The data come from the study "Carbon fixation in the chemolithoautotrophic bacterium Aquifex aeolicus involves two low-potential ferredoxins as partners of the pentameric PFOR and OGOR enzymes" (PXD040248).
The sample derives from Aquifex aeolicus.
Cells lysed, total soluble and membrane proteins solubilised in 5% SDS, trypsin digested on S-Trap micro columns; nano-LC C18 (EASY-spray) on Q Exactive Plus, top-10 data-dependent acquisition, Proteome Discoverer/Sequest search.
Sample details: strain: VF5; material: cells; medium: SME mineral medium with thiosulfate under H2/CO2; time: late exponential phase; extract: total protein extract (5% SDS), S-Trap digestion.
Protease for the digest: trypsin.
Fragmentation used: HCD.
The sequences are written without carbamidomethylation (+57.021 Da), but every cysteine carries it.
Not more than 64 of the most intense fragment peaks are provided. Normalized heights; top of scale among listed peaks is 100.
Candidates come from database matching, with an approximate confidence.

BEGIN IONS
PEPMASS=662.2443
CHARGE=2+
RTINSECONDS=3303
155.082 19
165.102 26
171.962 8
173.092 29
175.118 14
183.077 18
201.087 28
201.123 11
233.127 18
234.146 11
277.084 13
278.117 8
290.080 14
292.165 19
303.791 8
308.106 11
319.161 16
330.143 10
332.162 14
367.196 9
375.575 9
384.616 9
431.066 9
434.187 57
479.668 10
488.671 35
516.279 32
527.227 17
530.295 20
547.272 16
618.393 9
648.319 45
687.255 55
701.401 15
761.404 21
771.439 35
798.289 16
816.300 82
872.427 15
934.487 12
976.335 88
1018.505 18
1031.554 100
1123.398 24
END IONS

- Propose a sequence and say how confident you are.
  EAFCECCGYK (confidence 99%)

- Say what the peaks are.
  173.092 [a2] | 183.077 [b2-H2O] | 201.087 [b2] | 290.080 [internal-CE] | 292.165 [y2-H2O] | 308.106 [internal-FC] | 330.143 [b3-H2O] | 367.196 [y3] | 479.668 [y7-H2O++] | 488.671 [y7++] | 527.227 [y4] | 687.255 [y5] | 798.289 [y6-H2O] | 816.300 [y6] | 976.335 [y7] | 1123.398 [y8]

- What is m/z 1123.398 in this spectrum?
  What appears at m/z 1123.398 is y8, namely the last 8 residues (FCECCGYK), charge 1+.